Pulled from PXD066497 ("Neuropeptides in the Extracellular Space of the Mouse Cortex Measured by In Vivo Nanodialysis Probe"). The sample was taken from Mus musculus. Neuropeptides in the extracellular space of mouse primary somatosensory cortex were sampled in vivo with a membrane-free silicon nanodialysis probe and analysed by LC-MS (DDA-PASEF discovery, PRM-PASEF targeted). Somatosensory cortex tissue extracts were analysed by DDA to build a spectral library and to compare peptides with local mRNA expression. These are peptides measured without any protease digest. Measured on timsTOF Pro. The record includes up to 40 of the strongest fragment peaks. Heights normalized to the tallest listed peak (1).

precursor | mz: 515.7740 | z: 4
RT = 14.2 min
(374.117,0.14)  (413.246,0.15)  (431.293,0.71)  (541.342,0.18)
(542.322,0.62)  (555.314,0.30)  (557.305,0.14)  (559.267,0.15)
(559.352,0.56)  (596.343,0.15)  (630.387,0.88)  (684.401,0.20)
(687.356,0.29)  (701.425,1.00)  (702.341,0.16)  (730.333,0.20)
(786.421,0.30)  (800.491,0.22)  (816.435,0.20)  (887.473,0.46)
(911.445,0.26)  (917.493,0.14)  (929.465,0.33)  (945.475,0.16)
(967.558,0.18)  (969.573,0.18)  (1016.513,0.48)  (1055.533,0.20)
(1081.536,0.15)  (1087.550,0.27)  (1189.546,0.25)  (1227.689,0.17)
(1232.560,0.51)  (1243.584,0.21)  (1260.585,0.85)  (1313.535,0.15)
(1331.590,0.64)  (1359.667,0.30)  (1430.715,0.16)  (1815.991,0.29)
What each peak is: {"374.117": "b3", "413.246": "QGKV internal", "431.293": "y4", "542.322": "y5-NH3", "557.305": "y11-H2O^2+", "559.352": "y5", "630.387": "y6", "684.401": "y7-NH3", "687.356": "parent^3+", "701.425": "y7", "702.341": "a6", "730.333": "b6", "800.491": "y8", "911.445": "b8-H2O", "929.465": "b8", "1189.546": "b10", "1260.585": "b11", "1359.667": "b12", "1430.715": "b13", "1815.991": "y17"}
Proposed sequence: DEETVRKAMEAVAAQGKVK, 99%
PTMs: none; Chemical formula: C86H150N26O30S; Theoretical neutral mass: 2059.0732 Da; Matched intensity: 60%; Backbone bonds with an ion: 10 of 18; Order not fixed by the main ion series: D1-E2, T4-R6, K7-A8, M9-E10, G16-K19